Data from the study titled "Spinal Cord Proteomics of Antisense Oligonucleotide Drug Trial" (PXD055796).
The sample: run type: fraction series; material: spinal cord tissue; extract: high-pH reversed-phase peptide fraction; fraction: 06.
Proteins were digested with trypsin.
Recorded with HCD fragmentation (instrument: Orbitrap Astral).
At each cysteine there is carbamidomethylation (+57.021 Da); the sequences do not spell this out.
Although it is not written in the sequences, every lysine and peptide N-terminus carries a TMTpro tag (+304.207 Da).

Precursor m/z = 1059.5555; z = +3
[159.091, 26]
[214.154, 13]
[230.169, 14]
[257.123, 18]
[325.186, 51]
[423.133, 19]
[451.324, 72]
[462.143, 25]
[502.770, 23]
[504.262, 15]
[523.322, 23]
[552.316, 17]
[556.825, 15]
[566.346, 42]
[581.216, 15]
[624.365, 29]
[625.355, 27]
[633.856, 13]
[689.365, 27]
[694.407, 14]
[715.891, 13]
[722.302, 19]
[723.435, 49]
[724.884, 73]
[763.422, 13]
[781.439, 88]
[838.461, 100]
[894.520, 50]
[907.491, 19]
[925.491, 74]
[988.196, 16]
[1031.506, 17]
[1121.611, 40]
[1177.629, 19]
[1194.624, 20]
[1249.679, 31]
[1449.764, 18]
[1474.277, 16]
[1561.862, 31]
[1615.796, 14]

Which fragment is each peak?
y_1 +K 451.324, y_2 +D 566.346, y_3 +Q 694.407, y_4 +S 781.439, y_5 +I 894.520, y_10 1615.796, b_2 +AF 523.322, b_3 +T 624.365, b_4 +V 723.435, b_5 +D 838.461, b_6 +S 925.491, b_8 +PV 1121.611, b_9 +Q 1249.679, b_12 +QAL 1561.862, y_4-18 763.422, b_6-18 907.491, internal QQ 257.123, internal PVQ 325.186, internal CDF 423.133, internal WCD 462.143, immonium W 159.091

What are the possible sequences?
AFTVDSPVQQALWCDFIISQDK, probability 0.99

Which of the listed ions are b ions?
b2, b3, b4, b5, b6, b8, b9 and b12.